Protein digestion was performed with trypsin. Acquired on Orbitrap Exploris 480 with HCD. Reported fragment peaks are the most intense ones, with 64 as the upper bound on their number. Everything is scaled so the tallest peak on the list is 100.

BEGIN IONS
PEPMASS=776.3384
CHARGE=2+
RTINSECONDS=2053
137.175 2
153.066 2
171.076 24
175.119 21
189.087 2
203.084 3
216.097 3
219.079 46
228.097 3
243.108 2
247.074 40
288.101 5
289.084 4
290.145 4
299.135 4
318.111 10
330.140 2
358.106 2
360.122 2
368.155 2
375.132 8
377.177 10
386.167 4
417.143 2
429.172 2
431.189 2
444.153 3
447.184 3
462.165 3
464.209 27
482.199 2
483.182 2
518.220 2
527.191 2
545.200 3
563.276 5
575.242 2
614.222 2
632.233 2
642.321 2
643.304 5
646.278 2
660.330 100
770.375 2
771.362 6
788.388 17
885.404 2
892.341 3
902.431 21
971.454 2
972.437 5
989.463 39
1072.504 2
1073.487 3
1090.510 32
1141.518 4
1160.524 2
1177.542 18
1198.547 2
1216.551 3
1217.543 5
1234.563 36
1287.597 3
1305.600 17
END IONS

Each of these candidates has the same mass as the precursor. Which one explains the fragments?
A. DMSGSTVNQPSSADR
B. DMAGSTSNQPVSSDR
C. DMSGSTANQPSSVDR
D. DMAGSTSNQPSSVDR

B

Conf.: secure
Interpreted peaks: 175.119 (y1), 290.145 (y2), 377.177 (y3), 464.209 (y4), 563.276 (y5), 660.330 (y6), 788.388 (y7), 902.431 (y8), 989.463 (y9), 1090.510 (y10), 1177.542 (y11), 1234.563 (y12), 1305.600 (y13), 247.074 (b2), 318.111 (b3), 375.132 (b4), 462.165 (b5), 892.341 (b9), 447.184 (y4-NH3), 642.321 (y6-H2O), 643.304 (y6-NH3), 770.375 (y7-H2O), 771.362 (y7-NH3), 885.404 (y8-NH3), 971.454 (y9-H2O), 972.437 (y9-NH3), 1072.504 (y10-H2O), 1073.487 (y10-NH3), 1160.524 (y11-NH3), 1216.551 (y12-H2O), 1217.543 (y12-NH3), 1287.597 (y13-H2O), 444.153 (b5-H2O), 545.200 (b6-H2O), 632.233 (b7-H2O), 219.079 (a2), 171.076 (internal-ST-H2O), 189.087 (internal-ST), 203.084 (internal-MA), 216.097 (internal-AGS), 243.108 (internal-NQ), 330.140 (internal-SNQ), 431.189 (internal-TSNQ)